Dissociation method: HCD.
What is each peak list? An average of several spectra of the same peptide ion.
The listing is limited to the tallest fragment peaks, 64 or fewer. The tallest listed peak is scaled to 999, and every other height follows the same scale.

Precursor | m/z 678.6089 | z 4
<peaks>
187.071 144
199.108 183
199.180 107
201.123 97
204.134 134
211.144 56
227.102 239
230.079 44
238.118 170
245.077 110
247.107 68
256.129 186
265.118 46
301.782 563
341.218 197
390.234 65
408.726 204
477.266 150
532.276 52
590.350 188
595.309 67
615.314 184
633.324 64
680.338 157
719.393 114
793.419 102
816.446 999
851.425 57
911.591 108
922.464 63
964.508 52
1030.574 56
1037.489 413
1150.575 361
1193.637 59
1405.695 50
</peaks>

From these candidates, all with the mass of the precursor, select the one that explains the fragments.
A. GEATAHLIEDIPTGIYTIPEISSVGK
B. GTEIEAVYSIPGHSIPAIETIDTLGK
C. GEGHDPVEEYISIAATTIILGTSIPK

(A)
Matched fragment ions of the b and y series: 16 for A, 1 for B and 1 for C.

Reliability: high
Assigned peaks: b2 = 187.07; internal PT = 199.11; internal IS = 201.12; y2 = 204.13; internal IP = 211.14; internal PE = 227.10; internal PTG-H2O = 238.12; internal ED = 245.08; internal YT-H2O = 247.11; internal PTG = 256.13; internal YT = 265.12; y4 = 390.23; y8 2+ = 408.73; y5 = 477.27; internal PTGIY = 532.28; y6 = 590.35; b12-H2O 2+ = 615.31; internal PTGIYT = 633.32; b7 = 680.34; y7 = 719.39; b8 = 793.42; y8 = 816.45; b9 = 922.46; y10 = 1030.57; b10 = 1037.49; b11 = 1150.58; y11 = 1193.64; b14 = 1405.70